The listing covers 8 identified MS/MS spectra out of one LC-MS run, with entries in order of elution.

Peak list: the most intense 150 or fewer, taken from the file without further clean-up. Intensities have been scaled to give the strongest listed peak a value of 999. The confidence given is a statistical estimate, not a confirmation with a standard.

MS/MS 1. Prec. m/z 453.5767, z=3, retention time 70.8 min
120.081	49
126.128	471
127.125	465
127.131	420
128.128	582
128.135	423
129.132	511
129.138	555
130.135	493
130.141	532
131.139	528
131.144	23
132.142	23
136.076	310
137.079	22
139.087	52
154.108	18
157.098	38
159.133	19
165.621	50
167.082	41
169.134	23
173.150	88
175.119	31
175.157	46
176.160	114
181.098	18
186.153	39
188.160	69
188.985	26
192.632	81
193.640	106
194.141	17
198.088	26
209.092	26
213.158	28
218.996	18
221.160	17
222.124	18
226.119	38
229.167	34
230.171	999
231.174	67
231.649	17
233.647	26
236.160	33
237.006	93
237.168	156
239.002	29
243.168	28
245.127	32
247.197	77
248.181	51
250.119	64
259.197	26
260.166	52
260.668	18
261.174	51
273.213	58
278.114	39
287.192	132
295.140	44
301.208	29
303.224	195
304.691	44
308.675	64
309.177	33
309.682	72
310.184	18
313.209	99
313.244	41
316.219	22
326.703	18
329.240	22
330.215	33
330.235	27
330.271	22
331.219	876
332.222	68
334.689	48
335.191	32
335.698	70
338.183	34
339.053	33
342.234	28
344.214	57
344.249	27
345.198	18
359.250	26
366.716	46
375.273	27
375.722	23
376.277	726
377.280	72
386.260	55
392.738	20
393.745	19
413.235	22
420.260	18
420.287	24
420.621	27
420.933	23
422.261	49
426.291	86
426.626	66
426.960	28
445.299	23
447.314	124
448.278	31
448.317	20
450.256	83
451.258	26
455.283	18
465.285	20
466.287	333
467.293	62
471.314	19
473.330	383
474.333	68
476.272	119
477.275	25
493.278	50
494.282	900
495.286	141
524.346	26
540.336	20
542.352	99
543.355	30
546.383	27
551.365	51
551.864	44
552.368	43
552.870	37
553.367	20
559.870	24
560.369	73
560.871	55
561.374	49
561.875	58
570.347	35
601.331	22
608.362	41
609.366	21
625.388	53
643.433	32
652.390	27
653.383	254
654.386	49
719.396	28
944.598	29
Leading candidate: [TMT6plex]-TYPQS[Phospho]PK[TMT6plex] (0.95)
What each peak is:
126.128  tag reporter
127.125  tag reporter
127.131  tag reporter
128.128  tag reporter
128.135  tag reporter
129.132  tag reporter
129.138  tag reporter
130.135  tag reporter
130.141  tag reporter
131.139  tag reporter
131.144  tag reporter
132.142  tag reporter M+1
136.076  immonium Y
137.079  immonium Y M+1
226.119  int. PQ
230.171  tag ion
231.174  tag ion M+1
237.168  y2++
303.224  a1
331.219  b1
332.222  b1 M+1
359.250  y1-NH3
376.277  y1
377.280  y1 M+1
466.287  a2
467.293  a2 M+1
473.330  y2
474.333  y2 M+1
476.272  b2-H2O
477.275  b2-H2O M+1
494.282  b2
495.286  b2 M+1
542.352  y3-H3PO4
543.355  y3-H3PO4 M+1
719.396  b4

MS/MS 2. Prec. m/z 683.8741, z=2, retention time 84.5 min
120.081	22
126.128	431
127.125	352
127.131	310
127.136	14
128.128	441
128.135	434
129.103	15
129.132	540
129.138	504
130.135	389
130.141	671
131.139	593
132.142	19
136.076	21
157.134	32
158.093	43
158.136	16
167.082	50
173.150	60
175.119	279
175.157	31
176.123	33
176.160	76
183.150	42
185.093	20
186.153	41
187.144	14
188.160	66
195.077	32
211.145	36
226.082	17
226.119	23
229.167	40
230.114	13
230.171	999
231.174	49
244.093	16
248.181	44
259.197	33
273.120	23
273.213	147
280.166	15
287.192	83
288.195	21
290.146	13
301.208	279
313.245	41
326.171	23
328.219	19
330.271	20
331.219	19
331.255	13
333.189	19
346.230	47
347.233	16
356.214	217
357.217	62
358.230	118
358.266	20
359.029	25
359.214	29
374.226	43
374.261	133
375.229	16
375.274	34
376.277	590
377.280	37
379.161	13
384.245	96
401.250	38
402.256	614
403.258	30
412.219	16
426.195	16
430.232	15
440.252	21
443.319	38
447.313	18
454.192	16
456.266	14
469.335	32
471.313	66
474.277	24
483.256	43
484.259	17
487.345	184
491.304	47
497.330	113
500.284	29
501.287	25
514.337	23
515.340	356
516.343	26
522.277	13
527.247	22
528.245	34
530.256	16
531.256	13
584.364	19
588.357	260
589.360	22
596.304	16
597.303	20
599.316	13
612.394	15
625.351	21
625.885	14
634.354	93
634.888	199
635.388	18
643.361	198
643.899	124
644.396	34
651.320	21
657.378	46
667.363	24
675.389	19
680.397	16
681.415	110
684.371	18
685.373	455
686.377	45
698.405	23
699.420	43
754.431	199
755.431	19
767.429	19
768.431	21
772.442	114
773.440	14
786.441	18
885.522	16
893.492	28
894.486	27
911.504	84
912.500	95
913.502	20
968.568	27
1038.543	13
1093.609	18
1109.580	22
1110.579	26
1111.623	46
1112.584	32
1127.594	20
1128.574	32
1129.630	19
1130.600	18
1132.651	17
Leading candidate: [TMT6plex]-ATLPS[Phospho]PDK[TMT6plex] (0.99)
What each peak is:
126.128  tag reporter
127.125  tag reporter
127.131  tag reporter
127.136  tag reporter
128.128  tag reporter
128.135  tag reporter
129.132  tag reporter
129.138  tag reporter
130.135  tag reporter
130.141  tag reporter
131.139  tag reporter
132.142  tag reporter M+1
183.150  int. LP-CO
211.145  int. LP
230.171  tag ion
231.174  tag ion M+1
273.213  a1
301.208  b1
358.266  y1-H2O
374.261  a2
376.277  y1
377.280  y1 M+1
384.245  b2-H2O
402.256  b2
403.258  b2 M+1
474.277  y2-NH3
487.345  a3
491.304  y2
497.330  b3-H2O
515.340  b3
516.343  b3 M+1
588.357  y3
589.360  y3 M+1
612.394  b4
634.888  parent-H3PO4++
635.388  parent-H3PO4++ M+1
657.378  y4-H3PO4
681.415  b5-H3PO4
754.431  y5-H3PO4
755.431  y5-H3PO4 M+1
893.492  b7-H3PO4
968.568  y7-H3PO4

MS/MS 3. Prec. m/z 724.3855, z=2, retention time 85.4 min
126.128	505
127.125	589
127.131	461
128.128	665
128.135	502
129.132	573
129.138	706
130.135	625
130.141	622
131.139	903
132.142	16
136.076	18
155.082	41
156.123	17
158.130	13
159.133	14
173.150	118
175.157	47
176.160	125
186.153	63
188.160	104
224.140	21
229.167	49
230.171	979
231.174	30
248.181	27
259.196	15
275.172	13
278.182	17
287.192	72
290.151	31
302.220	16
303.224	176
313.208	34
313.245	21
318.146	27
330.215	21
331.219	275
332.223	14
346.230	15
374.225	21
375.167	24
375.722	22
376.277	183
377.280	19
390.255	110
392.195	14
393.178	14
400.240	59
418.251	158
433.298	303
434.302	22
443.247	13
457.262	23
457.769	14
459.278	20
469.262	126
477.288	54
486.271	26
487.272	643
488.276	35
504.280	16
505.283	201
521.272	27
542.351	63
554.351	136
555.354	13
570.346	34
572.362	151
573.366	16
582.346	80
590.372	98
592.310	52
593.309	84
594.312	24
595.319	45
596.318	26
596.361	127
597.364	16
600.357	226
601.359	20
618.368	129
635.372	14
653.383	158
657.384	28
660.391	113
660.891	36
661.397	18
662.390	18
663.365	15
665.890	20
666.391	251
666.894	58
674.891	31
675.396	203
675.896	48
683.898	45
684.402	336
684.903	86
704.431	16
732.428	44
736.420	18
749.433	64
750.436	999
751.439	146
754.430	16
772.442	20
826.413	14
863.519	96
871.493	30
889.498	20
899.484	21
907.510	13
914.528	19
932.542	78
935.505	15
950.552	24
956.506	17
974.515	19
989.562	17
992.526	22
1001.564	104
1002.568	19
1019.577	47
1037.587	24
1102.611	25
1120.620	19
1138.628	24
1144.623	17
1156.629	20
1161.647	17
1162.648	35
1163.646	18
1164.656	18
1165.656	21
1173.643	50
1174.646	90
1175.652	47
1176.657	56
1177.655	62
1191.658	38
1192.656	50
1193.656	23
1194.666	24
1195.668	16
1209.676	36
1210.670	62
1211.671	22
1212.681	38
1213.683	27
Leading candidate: [TMT6plex]-TSS[Phospho]LPGYGK[TMT6plex] (0.95); or [TMT6plex]-TS[Phospho]SLPGYGK[TMT6plex] (0.05)
The site of the modification is ambiguous.
What each peak is under the best match:
126.128  tag reporter
127.125  tag reporter
127.131  tag reporter
128.128  tag reporter
128.135  tag reporter
129.132  tag reporter
129.138  tag reporter
130.135  tag reporter
130.141  tag reporter
131.139  tag reporter
132.142  tag reporter M+1
136.076  immonium Y
155.082  int. PG
230.171  tag ion
231.174  tag ion M+1
303.224  a1
318.146  int. PGY
331.219  b1
332.223  b1 M+1
375.167  int. PGYG
375.722  y5++
376.277  y1
377.280  y1 M+1
390.255  a2
400.240  b2-H2O
418.251  b2
433.298  y2
434.302  y2 M+1
487.272  b3-H3PO4
488.276  b3-H3PO4 M+1
596.361  y3
597.364  y3 M+1
600.357  b4-H3PO4
601.359  b4-H3PO4 M+1
635.372  y4-H2O
653.383  y4
675.396  parent-H3PO4++
675.896  parent-H3PO4++ M+1
750.436  y5
751.439  y5 M+1
754.430  b6-H3PO4
863.519  y6
932.542  y7-H3PO4
974.515  b8-H3PO4
1019.577  y8-H3PO4

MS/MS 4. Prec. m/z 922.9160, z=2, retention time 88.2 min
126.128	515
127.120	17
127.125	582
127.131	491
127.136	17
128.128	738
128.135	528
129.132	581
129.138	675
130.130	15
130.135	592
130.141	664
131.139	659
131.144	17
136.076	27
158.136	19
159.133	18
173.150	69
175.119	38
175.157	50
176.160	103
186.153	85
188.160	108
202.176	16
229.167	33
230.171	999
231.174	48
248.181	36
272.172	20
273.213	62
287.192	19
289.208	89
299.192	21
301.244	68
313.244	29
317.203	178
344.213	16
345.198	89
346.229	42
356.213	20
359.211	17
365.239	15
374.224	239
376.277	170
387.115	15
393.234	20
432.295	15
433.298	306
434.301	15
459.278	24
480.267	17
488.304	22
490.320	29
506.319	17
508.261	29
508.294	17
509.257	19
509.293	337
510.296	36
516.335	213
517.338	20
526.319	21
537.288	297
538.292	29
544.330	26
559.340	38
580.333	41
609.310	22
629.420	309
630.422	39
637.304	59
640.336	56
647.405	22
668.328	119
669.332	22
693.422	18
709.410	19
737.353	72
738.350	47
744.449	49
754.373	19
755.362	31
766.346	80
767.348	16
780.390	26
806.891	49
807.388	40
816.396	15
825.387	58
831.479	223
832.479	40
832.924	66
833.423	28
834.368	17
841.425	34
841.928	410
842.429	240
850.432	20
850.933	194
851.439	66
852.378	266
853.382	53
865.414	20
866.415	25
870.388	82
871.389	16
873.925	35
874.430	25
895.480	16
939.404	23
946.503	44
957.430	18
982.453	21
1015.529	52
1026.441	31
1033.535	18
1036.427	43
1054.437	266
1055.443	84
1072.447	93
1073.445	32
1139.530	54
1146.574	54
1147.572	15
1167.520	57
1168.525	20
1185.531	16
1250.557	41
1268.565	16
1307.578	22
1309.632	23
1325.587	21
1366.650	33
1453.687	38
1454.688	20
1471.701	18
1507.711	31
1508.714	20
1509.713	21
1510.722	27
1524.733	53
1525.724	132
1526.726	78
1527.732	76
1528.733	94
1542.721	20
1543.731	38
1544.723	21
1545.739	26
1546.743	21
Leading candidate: [TMT6plex]-SGYMSDS[Phospho]DLM[Oxidation]GK[TMT6plex] (0.99)
What each peak is:
126.128  tag reporter
127.120  tag reporter
127.125  tag reporter
127.131  tag reporter
127.136  tag reporter
128.128  tag reporter
128.135  tag reporter
129.132  tag reporter
129.138  tag reporter
130.130  tag reporter
130.135  tag reporter
130.141  tag reporter
131.139  tag reporter
131.144  tag reporter
136.076  immonium Y
230.171  tag ion
231.174  tag ion M+1
289.208  a1
317.203  b1
346.229  a2
356.213  b2-H2O
374.224  b2
376.277  y1
433.298  y2
434.301  y2 M+1
509.293  a3
510.296  a3 M+1
516.335  y3-CH4SO
517.338  y3-CH4SO M+1
537.288  b3
538.292  b3 M+1
580.333  y3
629.420  y4-CH4SO
630.422  y4-CH4SO M+1
640.336  a4
668.328  b4
669.332  b4 M+1
693.422  y4
737.353  b5-H2O
738.350  b5-H2O M+1
744.449  y5-CH4SO
755.362  b5
852.378  b6-H2O
853.382  b6-H2O M+1
870.388  b6
871.389  b6 M+1
873.925  parent-H3PO4++
874.430  parent-H3PO4++ M+1
939.404  b7-H3PO4
957.430  y6-H2O
1054.437  b8-H3PO4
1055.443  b8-H3PO4 M+1
1167.520  b9-H3PO4
1168.525  b9-H3PO4 M+1

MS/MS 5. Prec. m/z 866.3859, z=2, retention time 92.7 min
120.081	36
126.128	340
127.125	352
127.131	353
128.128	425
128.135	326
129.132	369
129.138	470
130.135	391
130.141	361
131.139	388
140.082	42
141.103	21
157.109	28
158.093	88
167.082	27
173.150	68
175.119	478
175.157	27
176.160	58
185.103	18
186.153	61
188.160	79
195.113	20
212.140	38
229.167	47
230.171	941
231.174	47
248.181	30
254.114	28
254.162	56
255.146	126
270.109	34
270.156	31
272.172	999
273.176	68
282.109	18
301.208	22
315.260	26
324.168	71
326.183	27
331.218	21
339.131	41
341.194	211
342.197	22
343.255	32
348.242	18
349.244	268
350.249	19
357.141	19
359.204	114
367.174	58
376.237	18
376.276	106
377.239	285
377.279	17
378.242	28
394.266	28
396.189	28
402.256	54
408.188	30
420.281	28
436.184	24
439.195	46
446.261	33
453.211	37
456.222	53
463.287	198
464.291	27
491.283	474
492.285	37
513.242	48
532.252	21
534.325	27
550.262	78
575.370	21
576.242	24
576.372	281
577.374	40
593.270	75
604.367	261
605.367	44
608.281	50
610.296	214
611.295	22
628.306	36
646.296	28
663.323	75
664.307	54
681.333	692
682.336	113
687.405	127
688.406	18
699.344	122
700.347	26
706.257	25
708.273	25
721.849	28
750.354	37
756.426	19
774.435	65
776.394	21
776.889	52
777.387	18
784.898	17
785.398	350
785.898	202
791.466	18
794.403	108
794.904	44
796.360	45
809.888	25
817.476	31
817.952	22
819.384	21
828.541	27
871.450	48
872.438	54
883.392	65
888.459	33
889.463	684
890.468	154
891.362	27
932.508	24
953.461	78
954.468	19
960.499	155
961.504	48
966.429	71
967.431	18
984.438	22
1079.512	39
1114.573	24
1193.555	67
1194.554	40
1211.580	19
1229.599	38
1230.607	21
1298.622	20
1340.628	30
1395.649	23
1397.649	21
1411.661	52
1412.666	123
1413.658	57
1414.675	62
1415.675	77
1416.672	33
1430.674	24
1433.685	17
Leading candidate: [TMT6plex]-FNLM[Oxidation]SDAPGDS[Phospho]PR (0.99)
What each peak is:
120.081  immonium F
126.128  tag reporter
127.125  tag reporter
127.131  tag reporter
128.128  tag reporter
128.135  tag reporter
129.132  tag reporter
129.138  tag reporter
130.135  tag reporter
130.141  tag reporter
131.139  tag reporter
157.109  y1-H2O
158.093  y1-NH3
175.119  y1
230.171  tag ion
231.174  tag ion M+1
254.162  y2-H2O
255.146  y2-NH3
270.109  int. PGD
272.172  y2
273.176  y2 M+1
341.194  y3-H3PO4
342.197  y3-H3PO4 M+1
349.244  a1
350.249  a1 M+1
377.239  b1
378.242  b1 M+1
456.222  y4-H3PO4
463.287  a2
464.291  a2 M+1
491.283  b2
492.285  b2 M+1
513.242  y5-H3PO4
576.372  a3
577.374  a3 M+1
604.367  b3
605.367  b3 M+1
610.296  y6-H3PO4
611.295  y6-H3PO4 M+1
681.333  y7-H3PO4
682.336  y7-H3PO4 M+1
687.405  b4-CH4SO
688.406  b4-CH4SO M+1
708.273  y6
774.435  b5-CH4SO
796.360  y8-H3PO4
883.392  y9-H3PO4
889.463  b6-CH4SO
890.468  b6-CH4SO M+1
953.461  b6
954.468  b6 M+1
960.499  b7-CH4SO
961.504  b7-CH4SO M+1
1114.573  b9-CH4SO
1229.599  b10-CH4SO
1230.607  b10-CH4SO M+1

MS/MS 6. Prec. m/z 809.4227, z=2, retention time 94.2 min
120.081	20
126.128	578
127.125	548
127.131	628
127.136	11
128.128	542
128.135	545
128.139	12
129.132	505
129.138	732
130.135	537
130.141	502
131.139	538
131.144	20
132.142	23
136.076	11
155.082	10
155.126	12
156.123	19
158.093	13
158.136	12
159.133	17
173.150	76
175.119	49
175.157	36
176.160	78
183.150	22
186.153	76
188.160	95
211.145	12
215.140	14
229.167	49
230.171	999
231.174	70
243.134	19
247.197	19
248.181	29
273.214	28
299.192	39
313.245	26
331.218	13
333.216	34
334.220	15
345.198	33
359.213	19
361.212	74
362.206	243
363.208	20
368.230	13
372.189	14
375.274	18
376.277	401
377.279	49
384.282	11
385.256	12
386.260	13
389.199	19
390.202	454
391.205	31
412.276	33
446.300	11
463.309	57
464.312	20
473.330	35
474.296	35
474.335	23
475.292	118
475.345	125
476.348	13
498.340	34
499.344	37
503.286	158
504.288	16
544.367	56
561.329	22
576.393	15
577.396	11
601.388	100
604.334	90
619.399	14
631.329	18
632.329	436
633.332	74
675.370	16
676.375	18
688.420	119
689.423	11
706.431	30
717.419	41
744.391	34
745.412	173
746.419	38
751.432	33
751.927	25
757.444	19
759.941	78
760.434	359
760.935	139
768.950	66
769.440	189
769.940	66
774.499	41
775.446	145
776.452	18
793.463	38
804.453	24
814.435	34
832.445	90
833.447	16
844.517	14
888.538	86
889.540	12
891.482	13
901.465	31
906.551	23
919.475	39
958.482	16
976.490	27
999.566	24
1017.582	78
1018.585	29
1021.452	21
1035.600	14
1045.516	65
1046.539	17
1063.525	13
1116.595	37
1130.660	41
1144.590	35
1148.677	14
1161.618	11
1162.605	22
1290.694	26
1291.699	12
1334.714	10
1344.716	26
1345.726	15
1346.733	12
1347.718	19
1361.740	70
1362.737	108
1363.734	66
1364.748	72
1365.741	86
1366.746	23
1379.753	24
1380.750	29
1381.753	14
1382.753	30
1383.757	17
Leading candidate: [TMT6plex]-C[Carbamidomethyl]IELSSGS[Phospho]VK[TMT6plex] (0.95)
What each peak is:
126.128  tag reporter
127.125  tag reporter
127.131  tag reporter
127.136  tag reporter
128.128  tag reporter
128.135  tag reporter
128.139  tag reporter
129.132  tag reporter
129.138  tag reporter
130.135  tag reporter
130.141  tag reporter
131.139  tag reporter
131.144  tag reporter
132.142  tag reporter M+1
215.140  int. IE-CO
230.171  tag ion
231.174  tag ion M+1
243.134  int. IE
362.206  a1
363.208  a1 M+1
376.277  y1
377.279  y1 M+1
390.202  b1
391.205  b1 M+1
475.292  a2
475.345  y2
476.348  y2 M+1
503.286  b2
504.288  b2 M+1
544.367  y3-H3PO4
601.388  y4-H3PO4
604.334  a3
632.329  b3
633.332  b3 M+1
688.420  y5-H3PO4
689.423  y5-H3PO4 M+1
717.419  a4
745.412  b4
746.419  b4 M+1
760.434  parent-H3PO4++
760.935  parent-H3PO4++ M+1
775.446  y6-H3PO4
776.452  y6-H3PO4 M+1
804.453  a5
814.435  b5-H2O
832.445  b5
833.447  b5 M+1
888.538  y7-H3PO4
889.540  y7-H3PO4 M+1
891.482  a6
901.465  b6-H2O
919.475  b6
958.482  b7-H2O
976.490  b7
1017.582  y8-H3PO4
1018.585  y8-H3PO4 M+1
1045.516  b8-H3PO4
1130.660  y9-H3PO4
1144.590  b9-H3PO4

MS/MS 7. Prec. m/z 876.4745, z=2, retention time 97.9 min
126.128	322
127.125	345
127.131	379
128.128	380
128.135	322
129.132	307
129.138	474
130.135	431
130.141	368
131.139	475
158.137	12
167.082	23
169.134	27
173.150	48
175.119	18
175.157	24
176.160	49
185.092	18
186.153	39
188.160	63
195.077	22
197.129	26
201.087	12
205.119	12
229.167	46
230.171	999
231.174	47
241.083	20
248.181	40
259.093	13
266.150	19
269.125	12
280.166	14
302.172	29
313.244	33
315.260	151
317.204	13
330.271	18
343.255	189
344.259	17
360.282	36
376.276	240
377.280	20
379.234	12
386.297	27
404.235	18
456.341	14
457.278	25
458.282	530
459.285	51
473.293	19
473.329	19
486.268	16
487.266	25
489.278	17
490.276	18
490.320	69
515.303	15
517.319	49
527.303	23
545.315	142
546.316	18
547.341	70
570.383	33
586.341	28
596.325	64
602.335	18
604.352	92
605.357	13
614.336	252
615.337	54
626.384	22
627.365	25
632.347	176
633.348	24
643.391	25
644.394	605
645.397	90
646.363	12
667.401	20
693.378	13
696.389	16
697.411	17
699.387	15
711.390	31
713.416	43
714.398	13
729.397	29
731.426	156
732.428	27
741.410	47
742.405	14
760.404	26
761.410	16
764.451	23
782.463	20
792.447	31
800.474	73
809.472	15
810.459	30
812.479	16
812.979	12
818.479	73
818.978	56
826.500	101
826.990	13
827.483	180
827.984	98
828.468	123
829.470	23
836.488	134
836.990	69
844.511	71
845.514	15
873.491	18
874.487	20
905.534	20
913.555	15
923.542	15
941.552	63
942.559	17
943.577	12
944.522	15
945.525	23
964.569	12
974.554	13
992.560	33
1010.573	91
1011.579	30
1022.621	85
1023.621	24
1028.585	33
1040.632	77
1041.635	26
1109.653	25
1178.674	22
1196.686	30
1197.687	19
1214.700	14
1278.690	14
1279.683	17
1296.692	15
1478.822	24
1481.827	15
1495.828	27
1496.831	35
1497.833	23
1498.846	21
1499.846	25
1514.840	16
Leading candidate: [TMT6plex]-LDSSPVLS[Phospho]PGNK[TMT6plex] (0.98)
What each peak is:
126.128  tag reporter
127.125  tag reporter
127.131  tag reporter
128.128  tag reporter
128.135  tag reporter
129.132  tag reporter
129.138  tag reporter
130.135  tag reporter
130.141  tag reporter
131.139  tag reporter
167.082  int. SP-H2O
169.134  int. PV-CO
185.092  int. SP
197.129  int. PV
230.171  tag ion
231.174  tag ion M+1
269.125  int. PGN
315.260  a1
343.255  b1
344.259  b1 M+1
376.276  y1
377.280  y1 M+1
458.282  b2
459.285  b2 M+1
473.293  y2-NH3
490.320  y2
517.319  a3
527.303  b3-H2O
545.315  b3
546.316  b3 M+1
547.341  y3
604.352  a4
605.357  a4 M+1
614.336  b4-H2O
615.337  b4-H2O M+1
626.384  y4-H2O
627.365  y4-NH3
632.347  b4
633.348  b4 M+1
644.394  y4
645.397  y4 M+1
711.390  b5-H2O
713.416  y5-H3PO4
729.397  b5
800.474  a6
810.459  b6-H2O
826.500  y6-H3PO4
827.483  parent-H3PO4++
827.984  parent-H3PO4++ M+1
828.468  b6
829.470  b6 M+1
913.555  a7
923.542  b7-H2O
941.552  b7
942.559  b7 M+1
1010.573  b8-H3PO4
1011.579  b8-H3PO4 M+1
1022.621  y8-H3PO4
1023.621  y8-H3PO4 M+1
1109.653  y9-H3PO4
1196.686  y10-H3PO4
1197.687  y10-H3PO4 M+1
1278.690  b11-H3PO4
1279.683  b11-H3PO4 M+1

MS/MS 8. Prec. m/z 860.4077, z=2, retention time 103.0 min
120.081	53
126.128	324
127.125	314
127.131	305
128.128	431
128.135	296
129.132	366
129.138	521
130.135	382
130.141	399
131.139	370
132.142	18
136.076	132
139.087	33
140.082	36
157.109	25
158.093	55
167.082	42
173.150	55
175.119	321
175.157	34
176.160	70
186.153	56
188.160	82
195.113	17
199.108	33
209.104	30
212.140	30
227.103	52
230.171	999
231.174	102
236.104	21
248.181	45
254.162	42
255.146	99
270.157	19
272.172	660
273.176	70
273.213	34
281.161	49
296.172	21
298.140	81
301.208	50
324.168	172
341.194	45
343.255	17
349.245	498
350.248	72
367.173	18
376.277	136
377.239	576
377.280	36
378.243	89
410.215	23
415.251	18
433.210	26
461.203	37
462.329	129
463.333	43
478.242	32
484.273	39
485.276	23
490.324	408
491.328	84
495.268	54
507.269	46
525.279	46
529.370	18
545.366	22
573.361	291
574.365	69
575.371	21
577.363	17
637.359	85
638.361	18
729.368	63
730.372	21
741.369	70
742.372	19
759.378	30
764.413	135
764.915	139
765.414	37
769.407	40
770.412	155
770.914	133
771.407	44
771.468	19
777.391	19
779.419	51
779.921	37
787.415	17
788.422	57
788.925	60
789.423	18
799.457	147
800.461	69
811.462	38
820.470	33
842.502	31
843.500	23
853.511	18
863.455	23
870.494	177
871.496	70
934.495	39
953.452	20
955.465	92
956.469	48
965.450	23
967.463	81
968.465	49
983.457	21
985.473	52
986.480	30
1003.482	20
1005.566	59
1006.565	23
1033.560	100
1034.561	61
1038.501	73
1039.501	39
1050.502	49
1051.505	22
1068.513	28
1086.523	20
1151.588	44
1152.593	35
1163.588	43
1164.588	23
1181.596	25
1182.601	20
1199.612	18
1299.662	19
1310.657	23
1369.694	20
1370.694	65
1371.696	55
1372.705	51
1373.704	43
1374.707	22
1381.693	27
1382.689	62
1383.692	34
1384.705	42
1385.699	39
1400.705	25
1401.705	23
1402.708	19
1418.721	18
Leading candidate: [TMT6plex]-FLM[Oxidation]PEAYPSS[Phospho]PR (0.98)
What each peak is:
120.081  immonium F
126.128  tag reporter
127.125  tag reporter
127.131  tag reporter
128.128  tag reporter
128.135  tag reporter
129.132  tag reporter
129.138  tag reporter
130.135  tag reporter
130.141  tag reporter
131.139  tag reporter
132.142  tag reporter M+1
136.076  immonium Y
157.109  y1-H2O
158.093  y1-NH3
175.119  y1
230.171  tag ion
231.174  tag ion M+1
254.162  y2-H2O
255.146  y2-NH3
272.172  y2
273.176  y2 M+1
298.140  int. PEA
341.194  y3-H3PO4
349.245  a1
350.248  a1 M+1
377.239  b1
378.243  b1 M+1
461.203  int. PEAY
462.329  a2
463.333  a2 M+1
490.324  b2
491.328  b2 M+1
525.279  y5-H3PO4
573.361  b3-CH4SO
574.365  b3-CH4SO M+1
575.371  b3-CH4SO M+2
637.359  b3
638.361  b3 M+1
759.378  y7-H3PO4
799.457  b5-CH4SO
800.461  b5-CH4SO M+1
863.455  b5
870.494  b6-CH4SO
871.496  b6-CH4SO M+1
934.495  b6
985.473  y9-H3PO4
986.480  y9-H3PO4 M+1
1033.560  b7-CH4SO
1034.561  b7-CH4SO M+1

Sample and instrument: Origin (species): Mus musculus. Recorded for this sample: material: cultured cortical neurons; time: 14-15 days in vitro; medium: Basal Medium Eagle with B-27, FBS, glucose, L-glutamine; extract: phosphopeptide enrichment; mixed conditions: control vector (channels 126-128C) and Slk knockdown shRNA (channels 129N-131). Enzyme: trypsin. Acquired on Q Exactive with HCD.